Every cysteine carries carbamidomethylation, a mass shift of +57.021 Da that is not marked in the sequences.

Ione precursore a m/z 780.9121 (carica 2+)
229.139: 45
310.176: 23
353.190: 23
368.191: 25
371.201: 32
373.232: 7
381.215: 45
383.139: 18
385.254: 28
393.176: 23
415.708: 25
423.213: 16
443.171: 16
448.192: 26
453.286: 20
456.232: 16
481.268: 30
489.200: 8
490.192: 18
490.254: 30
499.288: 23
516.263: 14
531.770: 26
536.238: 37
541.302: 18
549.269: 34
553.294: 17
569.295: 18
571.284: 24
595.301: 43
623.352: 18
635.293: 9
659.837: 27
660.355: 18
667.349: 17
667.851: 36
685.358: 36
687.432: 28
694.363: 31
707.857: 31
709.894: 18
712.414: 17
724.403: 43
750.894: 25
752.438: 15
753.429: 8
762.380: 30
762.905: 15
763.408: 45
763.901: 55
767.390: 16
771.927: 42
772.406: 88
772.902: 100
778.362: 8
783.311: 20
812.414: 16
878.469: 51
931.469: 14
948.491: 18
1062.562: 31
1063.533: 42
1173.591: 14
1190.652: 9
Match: NLTGLNAQQHIHSK (fairly confident)
Mass error: -4.6 ppm
Intensity explained: 27%
Cleavages seen: 6 of 13
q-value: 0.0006
Measured neutral mass: 1559.810 Da
Residues whose order the peaks leave open: N1-L2, T3-L5, A7-Q8, Q9-I11, H12-S13
Fragment assignments:
353.190 → y3-18
368.191 → b4-18
371.201 → y3
481.268 → b5-18
499.288 → b5
516.263 → internal QHIH
531.770 → y9^2+
667.349 → y12^2+
707.857 → b13^2+
772.406 → p-17^2+
772.902 → p-17^2+ isotope
812.414 → b8
931.469 → y8-17
948.491 → y8
1173.591 → b11-17

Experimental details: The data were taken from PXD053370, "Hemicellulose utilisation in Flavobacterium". The sample is from Flavobacterium sp. F52. Sample details: strain: DSM2064 (UW101); material: whole cells; medium: minimal A medium with xyloglucan. The proteins had been digested by trypsin. Acquisition was done on Orbitrap Fusion.